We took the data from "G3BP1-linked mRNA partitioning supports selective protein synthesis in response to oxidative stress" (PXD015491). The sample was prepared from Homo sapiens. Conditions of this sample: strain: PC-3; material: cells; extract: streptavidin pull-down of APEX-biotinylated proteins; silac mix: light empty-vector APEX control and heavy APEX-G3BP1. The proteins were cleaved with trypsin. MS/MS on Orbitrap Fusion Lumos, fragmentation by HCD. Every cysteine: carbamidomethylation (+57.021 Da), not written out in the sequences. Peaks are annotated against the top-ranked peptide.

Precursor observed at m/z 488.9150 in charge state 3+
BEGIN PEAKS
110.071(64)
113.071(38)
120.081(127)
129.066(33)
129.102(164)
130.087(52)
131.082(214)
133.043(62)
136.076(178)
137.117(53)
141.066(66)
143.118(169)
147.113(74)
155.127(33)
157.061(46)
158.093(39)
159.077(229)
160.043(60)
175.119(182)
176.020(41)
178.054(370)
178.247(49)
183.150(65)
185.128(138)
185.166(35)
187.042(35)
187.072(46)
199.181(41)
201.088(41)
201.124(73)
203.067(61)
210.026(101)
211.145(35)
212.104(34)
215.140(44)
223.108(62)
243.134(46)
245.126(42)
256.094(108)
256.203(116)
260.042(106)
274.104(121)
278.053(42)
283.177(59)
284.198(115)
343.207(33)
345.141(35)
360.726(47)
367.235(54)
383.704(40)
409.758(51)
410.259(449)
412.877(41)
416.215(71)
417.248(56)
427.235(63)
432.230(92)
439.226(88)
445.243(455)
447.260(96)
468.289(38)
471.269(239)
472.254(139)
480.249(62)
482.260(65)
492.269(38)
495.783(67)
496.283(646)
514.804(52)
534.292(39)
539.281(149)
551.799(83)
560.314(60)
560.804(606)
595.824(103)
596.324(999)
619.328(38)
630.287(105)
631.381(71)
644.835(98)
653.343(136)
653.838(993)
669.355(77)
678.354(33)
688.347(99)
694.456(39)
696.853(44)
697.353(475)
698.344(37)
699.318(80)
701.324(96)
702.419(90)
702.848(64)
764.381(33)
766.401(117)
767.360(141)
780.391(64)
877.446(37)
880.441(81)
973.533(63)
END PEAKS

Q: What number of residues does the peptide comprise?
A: Residues: 14.

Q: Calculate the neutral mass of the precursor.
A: Applying (m/z − 1.00728) × 3 yields 1463.723 Da.

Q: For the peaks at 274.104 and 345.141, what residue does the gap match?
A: The spacing comes out at 71.037. That corresponds to alanine (A), residue mass 71.037.

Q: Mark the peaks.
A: 131.08 is a2, 141.07 is b2-H2O, 159.08 is b2, 185.13 is y1, 187.07 is internal DA, 201.09 is internal AE, 203.07 is internal SD, 256.09 is b3-H2O, 274.10 is b3, 345.14 is b4, 360.73 is y6^2, 410.26 is y7^2, 496.28 is y9^2, 551.80 is y10-H2O^2, 560.80 is y10^2, 596.32 is y11^2, 644.84 is y12-H2O^2, 653.84 is y12^2, 688.35 is y13-H2O^2, 697.35 is y13^2

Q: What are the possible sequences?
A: ASDAEGDVAALNR(+10.01)R(+10.01) 99%